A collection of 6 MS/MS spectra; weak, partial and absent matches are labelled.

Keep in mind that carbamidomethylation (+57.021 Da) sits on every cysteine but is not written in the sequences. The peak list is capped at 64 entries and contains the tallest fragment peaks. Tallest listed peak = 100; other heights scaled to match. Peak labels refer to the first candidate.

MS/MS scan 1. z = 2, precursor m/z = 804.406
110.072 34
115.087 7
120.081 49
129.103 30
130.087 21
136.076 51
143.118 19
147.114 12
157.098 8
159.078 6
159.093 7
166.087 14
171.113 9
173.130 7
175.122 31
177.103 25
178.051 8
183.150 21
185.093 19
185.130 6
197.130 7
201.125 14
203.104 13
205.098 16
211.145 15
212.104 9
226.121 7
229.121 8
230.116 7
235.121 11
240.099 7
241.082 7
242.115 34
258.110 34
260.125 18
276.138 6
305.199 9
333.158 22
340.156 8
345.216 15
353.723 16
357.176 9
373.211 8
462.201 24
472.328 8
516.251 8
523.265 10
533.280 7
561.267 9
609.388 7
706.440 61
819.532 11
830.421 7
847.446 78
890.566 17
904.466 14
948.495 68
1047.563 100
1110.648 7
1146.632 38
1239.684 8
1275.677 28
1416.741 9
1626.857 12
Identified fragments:
ion	m/z
y1	147.11
y10	1146.63
y11	1275.68
b2	205.10
b3	333.16
b4	462.20
y1-H2O	129.10
y1-NH3	130.09
a2	177.10
Imm-F	120.08
Candidate peptides:
- GFQEDSEIRAAEKK (45%)
- other (55%)
Observed mass: 1606.797 Da

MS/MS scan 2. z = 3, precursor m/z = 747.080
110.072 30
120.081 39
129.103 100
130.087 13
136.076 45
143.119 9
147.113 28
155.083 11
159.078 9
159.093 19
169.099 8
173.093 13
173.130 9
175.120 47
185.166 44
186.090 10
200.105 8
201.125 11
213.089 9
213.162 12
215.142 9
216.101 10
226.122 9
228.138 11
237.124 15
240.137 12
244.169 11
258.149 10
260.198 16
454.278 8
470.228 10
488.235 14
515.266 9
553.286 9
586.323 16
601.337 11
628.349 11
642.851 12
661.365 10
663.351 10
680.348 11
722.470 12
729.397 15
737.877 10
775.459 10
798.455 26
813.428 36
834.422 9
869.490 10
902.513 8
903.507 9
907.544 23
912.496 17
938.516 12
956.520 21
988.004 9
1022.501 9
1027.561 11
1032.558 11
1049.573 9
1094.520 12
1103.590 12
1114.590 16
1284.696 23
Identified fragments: none
Candidate peptides: unassigned
Observed mass: 2238.218 Da

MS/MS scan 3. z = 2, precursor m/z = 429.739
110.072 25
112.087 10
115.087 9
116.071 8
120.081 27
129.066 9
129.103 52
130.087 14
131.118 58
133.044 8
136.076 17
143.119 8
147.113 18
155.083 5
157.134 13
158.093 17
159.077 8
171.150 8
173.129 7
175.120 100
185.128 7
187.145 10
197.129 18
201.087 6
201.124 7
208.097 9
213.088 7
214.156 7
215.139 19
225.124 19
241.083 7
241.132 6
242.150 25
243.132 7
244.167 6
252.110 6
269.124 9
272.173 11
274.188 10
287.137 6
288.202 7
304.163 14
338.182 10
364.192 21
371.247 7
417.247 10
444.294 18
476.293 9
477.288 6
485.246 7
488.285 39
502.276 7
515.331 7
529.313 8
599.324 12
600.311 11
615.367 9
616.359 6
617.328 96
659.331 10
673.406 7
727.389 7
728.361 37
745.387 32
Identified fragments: none
Candidate peptides: no confident match
Observed mass: 857.463 Da

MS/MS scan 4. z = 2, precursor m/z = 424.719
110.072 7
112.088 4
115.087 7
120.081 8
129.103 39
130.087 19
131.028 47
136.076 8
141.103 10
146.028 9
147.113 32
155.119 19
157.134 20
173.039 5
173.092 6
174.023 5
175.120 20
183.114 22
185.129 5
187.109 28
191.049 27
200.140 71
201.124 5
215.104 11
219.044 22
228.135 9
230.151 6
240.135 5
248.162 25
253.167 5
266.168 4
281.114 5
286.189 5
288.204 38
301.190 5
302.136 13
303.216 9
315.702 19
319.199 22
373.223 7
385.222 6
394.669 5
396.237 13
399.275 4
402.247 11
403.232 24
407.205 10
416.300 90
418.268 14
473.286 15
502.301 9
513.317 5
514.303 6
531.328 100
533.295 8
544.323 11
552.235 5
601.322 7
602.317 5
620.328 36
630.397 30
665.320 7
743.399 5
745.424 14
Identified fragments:
ion	m/z
y1	175.12
y2	288.20
y3	402.25
y4	473.29
y5	620.33
y3-NH3	385.22
a2	201.12
Imm-R-NH3	112.09
Candidate peptides:
- DLM(+15.99)ANIR (90%)
Elemental formula: C34H61N11O12S | Theoretical neutral mass: 847.4222 Da | Backbone bonds with an ion: 5 of 6 | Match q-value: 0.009 | Observed mass: 847.423 Da | Order taken from the database: D1-L2

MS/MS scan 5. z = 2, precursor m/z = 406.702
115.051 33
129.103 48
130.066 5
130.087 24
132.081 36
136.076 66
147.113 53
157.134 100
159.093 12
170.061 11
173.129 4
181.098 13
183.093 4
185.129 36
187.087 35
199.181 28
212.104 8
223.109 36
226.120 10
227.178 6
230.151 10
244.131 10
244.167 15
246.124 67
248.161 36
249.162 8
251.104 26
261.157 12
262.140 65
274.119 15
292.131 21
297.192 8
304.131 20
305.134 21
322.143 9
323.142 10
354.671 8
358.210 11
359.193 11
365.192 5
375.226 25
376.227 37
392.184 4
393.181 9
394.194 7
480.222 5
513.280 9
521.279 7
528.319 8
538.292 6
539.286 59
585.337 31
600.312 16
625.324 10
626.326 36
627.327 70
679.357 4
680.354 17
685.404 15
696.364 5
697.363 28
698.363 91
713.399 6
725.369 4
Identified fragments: none
Candidate peptides: no confident match
Observed mass: 811.389 Da

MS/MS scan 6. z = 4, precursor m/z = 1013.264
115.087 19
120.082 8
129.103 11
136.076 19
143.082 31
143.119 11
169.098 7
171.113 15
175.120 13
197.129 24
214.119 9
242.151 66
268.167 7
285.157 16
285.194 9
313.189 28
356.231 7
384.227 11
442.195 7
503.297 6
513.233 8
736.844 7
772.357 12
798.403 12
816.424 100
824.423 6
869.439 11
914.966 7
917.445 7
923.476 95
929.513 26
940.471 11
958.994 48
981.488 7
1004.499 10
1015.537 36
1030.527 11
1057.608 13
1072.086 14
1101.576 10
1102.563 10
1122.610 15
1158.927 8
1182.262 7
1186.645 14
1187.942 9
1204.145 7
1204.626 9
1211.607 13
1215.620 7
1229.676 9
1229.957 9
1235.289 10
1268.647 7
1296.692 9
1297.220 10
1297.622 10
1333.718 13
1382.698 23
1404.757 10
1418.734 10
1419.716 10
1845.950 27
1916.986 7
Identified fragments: none
Candidate peptides: no confident match
Observed mass: 4049.027 Da

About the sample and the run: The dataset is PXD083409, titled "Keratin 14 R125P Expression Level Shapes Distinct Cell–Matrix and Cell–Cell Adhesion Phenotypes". The sample is from Homo sapiens. Sample details: material: integrin adhesion complexes from keratinocytes; time: 72 h culture; extract: DTBP-crosslinked integrin adhesion complex isolation, in-gel trypsin digestion. Cleavage enzyme: trypsin. Data acquired on Q Exactive HF.